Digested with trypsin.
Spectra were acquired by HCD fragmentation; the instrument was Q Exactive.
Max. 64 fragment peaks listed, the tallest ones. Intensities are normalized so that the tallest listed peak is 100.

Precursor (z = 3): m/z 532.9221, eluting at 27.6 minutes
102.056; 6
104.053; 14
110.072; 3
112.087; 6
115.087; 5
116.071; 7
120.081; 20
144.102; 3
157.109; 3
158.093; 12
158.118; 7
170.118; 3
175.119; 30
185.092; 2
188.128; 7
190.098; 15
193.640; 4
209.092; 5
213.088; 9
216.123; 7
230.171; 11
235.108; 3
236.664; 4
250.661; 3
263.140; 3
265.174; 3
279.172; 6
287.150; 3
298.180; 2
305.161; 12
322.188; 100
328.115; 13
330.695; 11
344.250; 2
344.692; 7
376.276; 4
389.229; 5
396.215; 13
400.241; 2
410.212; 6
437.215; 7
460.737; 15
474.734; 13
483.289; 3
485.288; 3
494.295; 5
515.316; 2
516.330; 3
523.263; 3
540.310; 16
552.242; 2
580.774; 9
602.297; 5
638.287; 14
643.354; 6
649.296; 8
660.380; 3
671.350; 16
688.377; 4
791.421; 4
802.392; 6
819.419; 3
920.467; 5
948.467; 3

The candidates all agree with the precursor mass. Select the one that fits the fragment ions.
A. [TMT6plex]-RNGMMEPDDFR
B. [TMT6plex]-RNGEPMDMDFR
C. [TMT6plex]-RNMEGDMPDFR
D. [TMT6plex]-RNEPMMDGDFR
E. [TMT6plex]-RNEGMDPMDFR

Choice A ([TMT6plex]-RNGMMEPDDFR). Matched b and y ions stand at 17 for A, 8 for B, 7 for C, 7 for D and 7 for E.

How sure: confident, 99%
Labelled peaks:
102.056	immonium E
104.053	immonium M
112.087	immonium R-NH3
120.081	immonium F
157.109	y1-H2O
158.093	y1-NH3
175.119	y1
185.092	internal PD-CO
193.640	b1++
213.088	internal PD
230.171	tag ion
250.661	b2++
279.172	b3++
305.161	y2-NH3
322.188	y2
328.115	internal PDD
344.692	b4++
410.212	b5++
437.215	y3
474.734	b6++
483.289	b2-NH3
523.263	b7++
540.310	b3-NH3
552.242	y4
580.774	b8++
638.287	b9++
649.296	y5
660.380	a4
671.350	b4-NH3
688.377	b4
791.421	a5
802.392	b5-NH3
819.419	b5
920.467	a6
948.467	b6